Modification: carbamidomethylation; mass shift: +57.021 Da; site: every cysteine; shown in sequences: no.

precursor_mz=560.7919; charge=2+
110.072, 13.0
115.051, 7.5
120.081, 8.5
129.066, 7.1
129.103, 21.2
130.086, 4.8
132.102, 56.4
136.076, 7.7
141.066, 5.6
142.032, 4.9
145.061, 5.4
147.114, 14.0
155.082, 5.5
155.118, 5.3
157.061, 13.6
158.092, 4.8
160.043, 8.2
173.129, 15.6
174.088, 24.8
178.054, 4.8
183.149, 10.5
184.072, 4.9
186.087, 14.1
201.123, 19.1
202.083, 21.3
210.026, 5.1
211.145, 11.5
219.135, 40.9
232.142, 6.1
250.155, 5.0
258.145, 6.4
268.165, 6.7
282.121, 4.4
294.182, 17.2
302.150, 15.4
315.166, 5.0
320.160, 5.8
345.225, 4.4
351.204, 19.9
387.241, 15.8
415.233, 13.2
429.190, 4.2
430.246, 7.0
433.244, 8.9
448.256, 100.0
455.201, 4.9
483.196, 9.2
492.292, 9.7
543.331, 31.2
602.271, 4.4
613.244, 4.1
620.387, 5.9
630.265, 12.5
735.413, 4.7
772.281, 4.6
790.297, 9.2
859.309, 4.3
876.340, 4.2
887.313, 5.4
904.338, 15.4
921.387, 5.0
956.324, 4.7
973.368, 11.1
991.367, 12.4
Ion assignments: 232.142 y2; 345.225 y3; 492.292 y4; 620.387 y5; 735.413 y6; 186.087 b2; 158.092 a2; 120.081 imm F
What it could be:
1. ANAEDKFLGR: probable
PTMs: none; Theoretical neutral mass: 1119.5673 Da; Precursor error: +1.8 ppm; Matched intensity: 8%

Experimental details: The protease used was trypsin. MS used: Orbitrap Fusion. Charge deconvolution was applied to those fragments whose charge was readable.